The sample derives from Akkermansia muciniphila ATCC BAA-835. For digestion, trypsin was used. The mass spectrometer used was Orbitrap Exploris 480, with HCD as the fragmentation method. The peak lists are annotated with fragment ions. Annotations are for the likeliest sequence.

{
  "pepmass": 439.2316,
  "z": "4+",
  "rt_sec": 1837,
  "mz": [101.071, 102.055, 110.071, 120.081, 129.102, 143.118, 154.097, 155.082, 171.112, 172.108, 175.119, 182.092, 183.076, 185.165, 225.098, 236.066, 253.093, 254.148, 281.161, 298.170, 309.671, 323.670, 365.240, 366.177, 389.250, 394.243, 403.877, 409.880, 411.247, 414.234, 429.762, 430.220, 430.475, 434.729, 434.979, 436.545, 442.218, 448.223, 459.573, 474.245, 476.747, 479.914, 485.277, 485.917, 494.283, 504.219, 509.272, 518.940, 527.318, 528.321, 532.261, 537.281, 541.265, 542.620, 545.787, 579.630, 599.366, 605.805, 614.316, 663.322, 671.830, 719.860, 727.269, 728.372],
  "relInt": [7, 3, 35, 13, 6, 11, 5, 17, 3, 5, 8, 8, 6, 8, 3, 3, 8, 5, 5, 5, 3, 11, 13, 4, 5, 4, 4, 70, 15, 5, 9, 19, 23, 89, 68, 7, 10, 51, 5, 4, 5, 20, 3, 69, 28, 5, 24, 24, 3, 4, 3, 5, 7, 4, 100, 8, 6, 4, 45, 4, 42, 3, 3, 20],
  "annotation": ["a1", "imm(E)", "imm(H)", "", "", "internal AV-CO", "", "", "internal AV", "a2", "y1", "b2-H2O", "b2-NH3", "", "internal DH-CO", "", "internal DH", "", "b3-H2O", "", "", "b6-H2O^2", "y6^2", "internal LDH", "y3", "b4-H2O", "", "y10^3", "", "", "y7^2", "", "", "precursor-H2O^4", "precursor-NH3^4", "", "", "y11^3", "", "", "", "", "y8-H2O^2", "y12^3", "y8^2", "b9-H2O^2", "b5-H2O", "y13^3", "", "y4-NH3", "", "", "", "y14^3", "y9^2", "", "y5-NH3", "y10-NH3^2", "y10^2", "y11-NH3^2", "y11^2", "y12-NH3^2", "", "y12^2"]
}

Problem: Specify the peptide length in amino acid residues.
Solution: It has 15 residues.

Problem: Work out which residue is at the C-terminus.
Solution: R, arginine.

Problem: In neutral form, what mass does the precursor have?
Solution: 1752.897 Da, which is the difference m/z − 1.00728 multiplied by 4.

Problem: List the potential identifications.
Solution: QAVLDHCEELARTLR (confident, 99%)

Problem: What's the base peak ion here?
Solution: Ion y9^2 is the peak at m/z 545.787: the last 9 residues (CEELARTLR), charge 2+.

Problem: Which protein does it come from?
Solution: Proline--tRNA ligase (proS, B2UL92), residues 320 to 334.

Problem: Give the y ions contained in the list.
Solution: y1, y3, y6, y7, y8, y9, y10, y11, y12, y13 and y14.